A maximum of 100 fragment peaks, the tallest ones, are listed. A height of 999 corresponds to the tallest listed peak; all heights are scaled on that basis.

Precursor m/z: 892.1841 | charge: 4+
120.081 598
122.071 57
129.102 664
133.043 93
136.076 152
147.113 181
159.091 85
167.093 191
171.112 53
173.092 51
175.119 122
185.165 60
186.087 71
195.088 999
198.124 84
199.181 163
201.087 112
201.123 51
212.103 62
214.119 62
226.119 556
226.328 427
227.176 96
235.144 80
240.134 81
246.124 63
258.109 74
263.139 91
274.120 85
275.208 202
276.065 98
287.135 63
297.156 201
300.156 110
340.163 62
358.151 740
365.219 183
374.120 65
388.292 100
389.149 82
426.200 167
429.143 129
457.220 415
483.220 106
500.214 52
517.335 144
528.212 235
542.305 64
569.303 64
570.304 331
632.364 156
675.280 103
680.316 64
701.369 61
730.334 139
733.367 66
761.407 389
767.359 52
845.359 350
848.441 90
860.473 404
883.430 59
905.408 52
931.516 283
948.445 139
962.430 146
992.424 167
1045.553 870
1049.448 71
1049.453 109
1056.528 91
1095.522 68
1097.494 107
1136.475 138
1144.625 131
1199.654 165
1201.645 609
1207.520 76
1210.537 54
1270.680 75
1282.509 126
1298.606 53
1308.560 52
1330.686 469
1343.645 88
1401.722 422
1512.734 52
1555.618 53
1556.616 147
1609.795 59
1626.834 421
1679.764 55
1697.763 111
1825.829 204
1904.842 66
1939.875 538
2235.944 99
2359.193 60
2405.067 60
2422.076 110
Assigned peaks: 147.113 (y_1 +K), 275.208 (y_2 +K), 388.292 (y_3 +I), 517.335 (y_4 +E), 632.364 (y_5 +D), 761.407 (y_6 +E), 860.473 (y_7 +V), 931.516 (y_8 +A), 1045.553 (y_9 +N), 1144.625 (y_10 +V), 1201.645 (y_11 +G), 1330.686 (y_12 +E), 1401.722 (y_13 +A), 701.369 (y_13++), 1626.834 (y_15 +PQ), 2359.193 (y_21), 195.088 (b_2 +GH), 358.151 (b_3 +Y), 457.220 (b_4 +V), 570.304 (b_5 +L), 730.334 (b_6 +C(+57.02)), 845.359 (b_7 +D), 992.424 (b_8 +F), 1049.453 (b_9 +G), 1136.475 (b_10 +S), 1207.520 (b_11 +A), 1308.560 (b_12 +T), 1697.763 (b_15 +NKF), 1825.829 (b_16 +Q), 1939.875 (b_17 +N), 2422.076 (b_22), 129.102 (y_1-H2O), 1609.795 (y_15-NH3), 1679.764 (b_15-H2O), 2405.067 (b_22-NH3), 167.093 (a_2), 542.305 (a_5), 171.112 (internal AV), 173.092 (internal AT), 186.087 (internal NA), 198.124 (internal PQ-CO), 201.087 (internal AE), 212.103 (internal NP), 214.119 (internal VN), 226.119 (internal PQ), 235.144 (internal YV-CO), 258.109 (internal AEG), 263.139 (internal YV), 274.120 (internal LC(+57.02)), 276.065 (internal C(+57.02)D), 287.135 (internal ATN), 297.156 (internal PQA), 300.156 (internal AVE), 340.163 (internal QNP), 374.120 (internal EDE), 389.149 (internal LC(+57.02)D), 426.200 (internal PQAE), 483.220 (internal PQAEG), 120.081 (imm(F)), 133.043 (imm(C(cam))), 136.076 (imm(Y))
Candidates:
1. GHYVLC(+57.02)DFGSATNKFQNPQAEGVNAVEDEIKK (almost certain)
Chemical formula: C155H237N43O52S
Monoisotopic mass: 3564.6943 Da
Mass error: +3.6 ppm
Bond coverage: 27 of 31
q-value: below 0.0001
Protein's organism: Rattus norvegicus
Order not shown by the fragments: G1-H2, N13-F15, P18-Q19

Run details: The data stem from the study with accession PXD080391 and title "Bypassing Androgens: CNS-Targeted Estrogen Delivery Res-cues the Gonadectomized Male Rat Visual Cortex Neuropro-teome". The sample material stems from Rattus norvegicus. Visual cortex homogenized in 8 M urea, reduced, alkylated, trypsin digested, C18 cleanup; nanoLC on PepMap Neo C18 with Orbitrap Exploris 480, positive mode, DDA (90 min gradient) and DIA (60 min, variable 8 m/z windows). Sample conditions: strain: Brown Norway; material: visual cortex; treatment: orchiectomy. Digest: trypsin. Mass spectrometer: Orbitrap Exploris 480.